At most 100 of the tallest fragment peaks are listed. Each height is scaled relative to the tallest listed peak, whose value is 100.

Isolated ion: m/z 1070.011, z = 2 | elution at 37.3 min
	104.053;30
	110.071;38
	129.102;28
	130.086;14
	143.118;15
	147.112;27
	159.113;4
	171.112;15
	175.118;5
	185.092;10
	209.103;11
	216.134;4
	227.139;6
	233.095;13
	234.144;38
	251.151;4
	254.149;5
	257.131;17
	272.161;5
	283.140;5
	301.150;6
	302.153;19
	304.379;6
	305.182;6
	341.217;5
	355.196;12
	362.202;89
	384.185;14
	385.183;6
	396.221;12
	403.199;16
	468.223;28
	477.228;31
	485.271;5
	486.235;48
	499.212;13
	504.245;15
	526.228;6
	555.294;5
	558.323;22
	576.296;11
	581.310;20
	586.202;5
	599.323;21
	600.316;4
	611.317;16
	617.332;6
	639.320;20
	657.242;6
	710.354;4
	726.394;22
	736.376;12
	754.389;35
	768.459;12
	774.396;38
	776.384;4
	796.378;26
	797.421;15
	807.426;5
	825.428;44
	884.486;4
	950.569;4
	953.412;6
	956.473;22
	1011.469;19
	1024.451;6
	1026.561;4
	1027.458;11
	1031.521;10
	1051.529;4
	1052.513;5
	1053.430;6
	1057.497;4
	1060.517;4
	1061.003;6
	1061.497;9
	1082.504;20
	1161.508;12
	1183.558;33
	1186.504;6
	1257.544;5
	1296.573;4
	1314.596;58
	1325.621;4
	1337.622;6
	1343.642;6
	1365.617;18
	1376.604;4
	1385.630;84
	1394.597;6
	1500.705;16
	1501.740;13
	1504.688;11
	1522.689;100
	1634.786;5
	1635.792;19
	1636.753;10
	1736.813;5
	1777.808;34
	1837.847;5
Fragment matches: Imm-M 104.053, Imm-H 110.071, y1-H2O 129.102, y1-NH3 130.086, a2 143.118, y1 147.112, b2 171.112, internal HA 209.103, y2-H2O 216.134, internal MT 233.095, y2 234.144, internal IH 251.151, b3 302.153, y3 305.182, y4 362.202, internal ASQP 384.185, b4 403.199, b5-H2O 486.235, y5 499.212, b5 504.245, b6-H2O 599.323, b6 617.332, a7 726.394, b7-H2O 736.376, b7 754.389, y8 796.378, b8-H2O 807.426, b8 825.428, b9 956.473, y10 1011.469, parent-H2O^2+ 1061.003, parent-NH3^2+ 1061.497, y11 1082.504, y12 1183.558, y13-H2O 1296.573, y13 1314.596, b13-H2O 1325.621, b13 1343.642, y14 1385.630, y15-H2O 1504.688, y15 1522.689, y16 1635.792, y17 1736.813, b17 1777.808, y18 1837.847
Likeliest peptide: GLMTTIHAMTASQPTVDGASK with a sodium ion in place of a proton (+21.982 Da) (unlocalised)
Confidence: 90%
Alternative assignments: none

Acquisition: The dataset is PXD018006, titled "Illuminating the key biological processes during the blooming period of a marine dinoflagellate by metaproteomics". Biological source: Prorocentrum donghaiense. Conditions of this sample: material: cells (field phytoplankton); setting: coastal sea, dinoflagellate bloom area; extract: tryptic peptides, high-pH reversed-phase fraction. The peptides come from proteins digested with trypsin. Fragment spectra were generated by HCD and measured on Q Exactive HF.